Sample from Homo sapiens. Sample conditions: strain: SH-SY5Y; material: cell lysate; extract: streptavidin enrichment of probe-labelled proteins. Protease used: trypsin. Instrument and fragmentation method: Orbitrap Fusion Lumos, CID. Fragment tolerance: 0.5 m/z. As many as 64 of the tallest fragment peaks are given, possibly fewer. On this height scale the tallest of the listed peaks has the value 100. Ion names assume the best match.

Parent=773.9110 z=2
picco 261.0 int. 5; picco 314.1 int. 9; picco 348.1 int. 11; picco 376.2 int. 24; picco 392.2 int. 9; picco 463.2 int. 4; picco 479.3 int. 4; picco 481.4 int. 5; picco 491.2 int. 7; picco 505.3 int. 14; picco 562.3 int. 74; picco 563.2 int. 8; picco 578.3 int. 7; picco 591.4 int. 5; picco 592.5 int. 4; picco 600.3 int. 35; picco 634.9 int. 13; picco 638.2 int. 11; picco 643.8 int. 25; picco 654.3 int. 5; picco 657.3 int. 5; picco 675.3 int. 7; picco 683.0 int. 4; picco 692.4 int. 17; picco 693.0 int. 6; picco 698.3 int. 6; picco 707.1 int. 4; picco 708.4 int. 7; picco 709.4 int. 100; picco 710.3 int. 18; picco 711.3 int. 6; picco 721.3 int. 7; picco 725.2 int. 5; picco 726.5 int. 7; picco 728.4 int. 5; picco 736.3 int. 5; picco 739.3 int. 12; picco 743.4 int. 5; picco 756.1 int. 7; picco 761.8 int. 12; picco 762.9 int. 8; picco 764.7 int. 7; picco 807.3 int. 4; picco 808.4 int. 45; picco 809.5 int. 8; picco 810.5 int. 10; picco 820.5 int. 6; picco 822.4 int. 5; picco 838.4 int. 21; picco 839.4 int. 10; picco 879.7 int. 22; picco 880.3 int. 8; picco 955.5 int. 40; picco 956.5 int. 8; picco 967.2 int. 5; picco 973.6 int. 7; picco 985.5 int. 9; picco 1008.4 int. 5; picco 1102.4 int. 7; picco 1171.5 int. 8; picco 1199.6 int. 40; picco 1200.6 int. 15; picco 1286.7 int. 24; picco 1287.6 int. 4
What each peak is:
| m/z | ion |
|---|---|
| 376.2 | y1 |
| 505.3 | y2 |
| 562.3 | y3 |
| 709.4 | y4 |
| 808.4 | y5 |
| 955.5 | y6 |
| 1199.6 | y8 |
| 600.3 | y8^2 |
| 1286.7 | y9 |
| 643.8 | y9^2 |
| 261.0 | b2 |
| 348.1 | b3 |
| 739.3 | b6 |
| 838.4 | b7 |
| 985.5 | b8 |
| 1171.5 | b10 |
| 634.9 | y9-H2O^2 |
| 721.3 | b6-H2O |
| 820.5 | b7-H2O |
| 692.4 | y4-NH3 or y10^2 |
| 563.2 | y3 13C |
| 710.3 | y4 13C |
| 809.5 | y5 13C |
| 839.4 | b7 13C |
| 956.5 | y6 13C |
| 1200.6 | y8 13C |
| 1287.6 | y9 13C |
Proposed peptides: {"YPSPFFVFGEK[TMT6plex]": 0.99}
Chemical formula: C75[13C]4H108N13[15N]O18; Calculated mass: 1545.8071 Da; Share of listed intensity explained: 71%; Backbone bonds with an ion: 8 of 10; Residues whose order the peaks leave open: Y1-P2, P4-F5